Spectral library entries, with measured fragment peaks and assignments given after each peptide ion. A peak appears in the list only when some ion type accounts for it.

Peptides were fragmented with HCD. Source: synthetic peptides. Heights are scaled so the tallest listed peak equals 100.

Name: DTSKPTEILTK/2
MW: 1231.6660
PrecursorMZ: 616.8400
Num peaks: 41
129.102 38 y_1-H2O
130.086 3 y_1-NH3
147.113 11 y_1
189.087 6 a_2
198.124 6 int. SK-H2O
199.071 3 b_2-H2O
216.134 30 int. SK
217.082 6 b_2
230.150 5 y_2-H2O
248.160 23 y_2
286.103 12 b_3-H2O
304.113 2 b_3
317.180 2 int. TSK
361.244 7 y_3
401.237 2 y_7²⁺
414.198 4 b_4-H2O
432.208 6 b_4
441.232 2 int. PTEI
465.286 10 y_8²⁺
474.328 9 y_4
493.263 2 b_9²⁺
499.797 3 y_9-H2O²⁺
508.803 15 y_9²⁺
529.261 2 b_5
543.788 5 b_10²⁺
554.318 4 int. PTEIL
559.326 25 y_10²⁺
603.369 2 y_5
607.835 68 precursor-H2O²⁺
704.419 2 y_6
759.353 8 b_7
783.462 4 y_7-H2O
801.471 100 y_7
854.419 2 b_8-H2O
872.436 10 b_8
929.567 7 y_8
967.506 3 b_9-H2O
985.521 11 b_9
1016.602 8 y_9
1068.556 3 b_10-H2O
1086.571 6 b_10
Estimated confidence: 99%